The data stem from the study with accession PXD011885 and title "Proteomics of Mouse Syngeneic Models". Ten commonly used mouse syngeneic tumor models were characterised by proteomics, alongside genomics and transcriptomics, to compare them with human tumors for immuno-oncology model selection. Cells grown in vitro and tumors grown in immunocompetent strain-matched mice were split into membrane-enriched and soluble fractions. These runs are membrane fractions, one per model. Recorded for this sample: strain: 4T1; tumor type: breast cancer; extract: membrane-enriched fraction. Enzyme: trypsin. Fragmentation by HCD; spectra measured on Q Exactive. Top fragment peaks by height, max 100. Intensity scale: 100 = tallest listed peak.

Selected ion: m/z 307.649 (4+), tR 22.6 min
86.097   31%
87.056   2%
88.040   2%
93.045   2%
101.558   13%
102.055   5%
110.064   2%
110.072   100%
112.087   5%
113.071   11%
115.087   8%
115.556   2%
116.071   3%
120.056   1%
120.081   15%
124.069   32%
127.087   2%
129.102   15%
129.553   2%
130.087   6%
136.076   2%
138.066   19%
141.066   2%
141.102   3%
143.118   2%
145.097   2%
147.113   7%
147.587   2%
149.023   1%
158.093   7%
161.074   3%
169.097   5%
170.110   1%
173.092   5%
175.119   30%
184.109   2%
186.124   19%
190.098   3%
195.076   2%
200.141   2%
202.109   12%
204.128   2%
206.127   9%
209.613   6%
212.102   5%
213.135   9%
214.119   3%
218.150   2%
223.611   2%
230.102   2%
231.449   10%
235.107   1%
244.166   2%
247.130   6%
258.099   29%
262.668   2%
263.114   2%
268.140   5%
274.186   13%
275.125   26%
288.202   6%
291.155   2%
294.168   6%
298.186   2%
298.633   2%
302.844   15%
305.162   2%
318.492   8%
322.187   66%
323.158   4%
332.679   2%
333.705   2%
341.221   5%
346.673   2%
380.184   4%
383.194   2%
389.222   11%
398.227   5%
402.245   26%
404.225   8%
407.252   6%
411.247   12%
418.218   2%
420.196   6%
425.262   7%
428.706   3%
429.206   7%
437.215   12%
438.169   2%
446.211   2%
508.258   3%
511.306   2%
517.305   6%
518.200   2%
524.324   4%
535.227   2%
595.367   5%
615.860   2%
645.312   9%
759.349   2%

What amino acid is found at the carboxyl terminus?
The residue is arginine (R).

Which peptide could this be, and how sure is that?
HHPPNHADFR
Chance of being right: 0.90

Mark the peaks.
87.056: Imm-N; 88.040: Imm-D; 110.072: Imm-H; 112.087: Imm-R-NH3; 120.081: Imm-F; 138.066: b2++; 158.093: y1-NH3; 175.119: y1; 184.109: internal-PN-CO; 212.102: internal-PN; 247.130: a2; 275.125: b2; 305.162: y2-NH3; 318.492: y8+++; 322.187: y2; 323.158: y5++; 380.184: y6++; 428.706: y7++; 437.215: y3; 535.227: internal-PNHAD; 645.312: y5; 759.349: y6

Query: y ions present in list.
y1, y2, y3, y5, y6, y7 and y8.

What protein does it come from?
FERM, ARHGEF and pleckstrin domain-containing protein 1 (Farp1, F8VPU2), residues 705 to 714.

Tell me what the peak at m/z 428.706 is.
The ion y7++ accounts for m/z 428.706: the last 7 residues (PNHADFR), charge 2+.

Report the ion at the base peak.
The ion Imm-H gives the peak at m/z 110.072; it corresponds to the immonium ion of histidine.